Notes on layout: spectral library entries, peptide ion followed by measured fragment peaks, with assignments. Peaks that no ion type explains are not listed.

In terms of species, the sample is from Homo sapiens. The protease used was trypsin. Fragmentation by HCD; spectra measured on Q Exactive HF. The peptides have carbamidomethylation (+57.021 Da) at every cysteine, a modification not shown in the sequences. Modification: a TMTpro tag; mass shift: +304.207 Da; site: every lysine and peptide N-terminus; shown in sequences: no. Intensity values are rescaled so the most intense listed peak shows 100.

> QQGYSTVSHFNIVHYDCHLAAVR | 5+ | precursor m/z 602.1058
101.071 19 immonium Q
110.072 77 immonium H
136.076 100 immonium Y
175.119 16 y1
189.087 5 int(ST)
225.099 17 int(SH)
262.119 6 int(FN)
305.215 33 intact tag
345.225 8 y3
405.278 8 a1
416.262 31 y4
433.274 57 b1
529.347 16 y5
552.768 6 y9^2
561.332 12 b2
618.355 46 b3
621.296 15 y10^2
666.407 8 y6
781.417 6 b4
784.396 5 y13^2
784.899 7 y13^2 iso1
826.433 11 y7
857.932 6 y14^2
858.433 11 y14^2 iso1
941.463 16 y8
1104.529 21 y9
1241.588 12 y10
Estimated confidence: 99%

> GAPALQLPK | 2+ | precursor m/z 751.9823
169.097 4 int(AP)
242.150 3 int(LQ)
282.181 3 int(PAL)
305.214 22 intact tag
334.241 3 a1
362.236 25 b1
405.279 16 a2
410.240 9 int(PALQ)
433.273 44 b2
451.321 25 y1
523.324 4 int(PALQL)
548.373 100 y2
573.370 7 a4
601.364 23 b4
661.457 18 y3
686.450 3 a5
714.448 21 b5
772.488 6 y4-NH3
789.518 6 y4
814.512 6 a6
842.506 45 b6
902.601 4 y5
927.593 5 a7
955.590 22 b7
1070.694 13 y7
Estimated confidence: 99%